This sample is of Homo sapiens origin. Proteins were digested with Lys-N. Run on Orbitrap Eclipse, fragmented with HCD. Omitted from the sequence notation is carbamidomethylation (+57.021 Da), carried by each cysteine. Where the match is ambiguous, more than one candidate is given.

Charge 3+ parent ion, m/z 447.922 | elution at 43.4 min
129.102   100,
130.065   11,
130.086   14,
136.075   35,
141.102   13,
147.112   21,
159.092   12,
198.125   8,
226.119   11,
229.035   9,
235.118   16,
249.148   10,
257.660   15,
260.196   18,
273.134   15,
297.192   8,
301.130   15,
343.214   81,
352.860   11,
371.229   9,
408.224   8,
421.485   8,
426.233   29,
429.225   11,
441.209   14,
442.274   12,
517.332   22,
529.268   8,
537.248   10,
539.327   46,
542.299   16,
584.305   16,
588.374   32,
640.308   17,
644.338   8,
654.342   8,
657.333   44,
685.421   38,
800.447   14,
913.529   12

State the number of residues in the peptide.
Length: 11 residues.

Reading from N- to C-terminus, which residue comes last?
Residue: lysine (K).

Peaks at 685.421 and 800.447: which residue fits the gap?
Gap of 115.026 observed, consistent with residue mass 115.027 for aspartate (D).

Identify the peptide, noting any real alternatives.
KNWLDPAKEIK
Reliability: firm, 99%

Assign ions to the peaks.
y1-H2O (129.102); y1-NH3 (130.086); y1 (147.112); immonium W (159.092); b2-NH3 (226.119); y2 (260.196); NW-CO internal (273.134); PAK internal (297.192); NW internal (301.130); y6 2+ (343.214); y3-H2O (371.229); PAKE internal (426.233); b3 (429.225); y4 (517.332); y5 (588.374); b5-NH3 (640.308); b5 (657.333); y6 (685.421); y7 (800.447); y8 (913.529)

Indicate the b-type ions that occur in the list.
b3 and b5.

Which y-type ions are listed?
y1, y2, y4, y5, y6, y7 and y8.